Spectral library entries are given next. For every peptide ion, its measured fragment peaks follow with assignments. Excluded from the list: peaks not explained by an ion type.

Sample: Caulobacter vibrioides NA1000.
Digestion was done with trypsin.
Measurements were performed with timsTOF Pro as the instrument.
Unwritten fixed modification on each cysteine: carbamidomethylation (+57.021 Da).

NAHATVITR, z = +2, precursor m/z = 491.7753
209.102 1 internal AH
259.139 1 y2-NH3
276.165 2 y2
305.134 10 b3-H2O
306.119 5 b3-NH3
314.207 1 internal TVI
323.146 16 b3
377.154 2 b4-NH3
389.253 7 y3
394.179 6 b4
409.216 3 internal HATV
478.207 2 b5-NH3
482.764 9 precursor-H2O++
488.320 12 y4
495.229 3 b5
571.364 2 y5-H2O
589.367 58 y5
594.304 4 b6
642.388 10 y6-H2O
660.404 100 y6
779.454 6 y7-H2O
780.447 3 y7-NH3
797.465 79 y7
868.500 12 y8
982.544 49 precursor
Confidence: 99%

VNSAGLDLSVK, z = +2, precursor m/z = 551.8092
214.118 6 b2
273.117 5 internal NSA
283.139 16 b3-H2O
333.212 21 y3
355.164 9 b4-NH3
357.179 11 internal AGLD
399.223 3 internal GLDL
446.299 12 y4
493.269 14 y10-H2O++
542.801 8 precursor-H2O++
561.323 20 y5
639.306 7 b7-H2O
674.409 12 y6
713.420 4 y7-H2O
731.429 100 y7
802.466 50 y8
871.492 10 y9-H2O
889.498 90 y9
985.524 29 y10-H2O
1003.543 35 y10
Confidence: 99%